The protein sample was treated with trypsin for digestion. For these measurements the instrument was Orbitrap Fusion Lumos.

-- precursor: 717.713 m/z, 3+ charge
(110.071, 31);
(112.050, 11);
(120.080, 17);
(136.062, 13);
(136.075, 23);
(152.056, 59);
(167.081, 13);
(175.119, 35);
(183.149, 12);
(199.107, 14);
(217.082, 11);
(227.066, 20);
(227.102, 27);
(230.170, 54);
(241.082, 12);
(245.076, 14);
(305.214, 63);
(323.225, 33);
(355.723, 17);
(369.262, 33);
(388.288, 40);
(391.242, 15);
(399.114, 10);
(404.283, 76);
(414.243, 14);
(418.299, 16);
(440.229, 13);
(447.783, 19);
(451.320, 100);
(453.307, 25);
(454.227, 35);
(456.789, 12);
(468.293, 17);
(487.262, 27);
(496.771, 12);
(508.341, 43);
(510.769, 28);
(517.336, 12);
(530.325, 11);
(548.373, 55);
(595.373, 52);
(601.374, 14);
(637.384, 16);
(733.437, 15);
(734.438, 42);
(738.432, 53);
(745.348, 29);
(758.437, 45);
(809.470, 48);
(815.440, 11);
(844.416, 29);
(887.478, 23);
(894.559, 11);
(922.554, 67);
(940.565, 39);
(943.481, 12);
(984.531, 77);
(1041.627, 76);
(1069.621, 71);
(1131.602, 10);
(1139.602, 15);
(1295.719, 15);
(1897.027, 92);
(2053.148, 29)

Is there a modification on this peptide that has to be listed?
Yes; a TMTpro tag on the N-terminus, phosphorylation on S3 and a TMTpro tag on K13.

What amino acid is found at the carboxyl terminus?
Lysine, K.

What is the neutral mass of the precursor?
Take the m/z, subtract 1.00728, multiply what remains by 3, and you get 2150.117 Da.

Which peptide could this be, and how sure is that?
[TMTpro]-RAS[Phospho]HALFPEYSGK[TMTpro]
Confidence: 99%

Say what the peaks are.
imm H (110.07) | imm F (120.08) | imm Y (136.08) | whole tag (305.21) | y(1)+ (451.32) | b(5)++ (454.23) | y(2)+ (508.34) | b(6)++ (510.77) | y(3)+ (595.37) | b(3)-H3PO4+ (601.37) | b(4)-H3PO4+ (738.43) | y(4)+ (758.44) | b(5)-H3PO4+ (809.47) | y(5)+ (887.48) | b(6)-H3PO4+ (922.55) | y(6)+ (984.53) | b(7)-H3PO4+ (1069.62) | y(7)+ (1131.60) | b(9)-H3PO4+ (1295.72)

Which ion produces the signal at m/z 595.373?
The ion y(3)+ accounts for m/z 595.373: the last 3 residues (SGK), charge 1+.

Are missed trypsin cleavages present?
The sequence shows 1: after R1.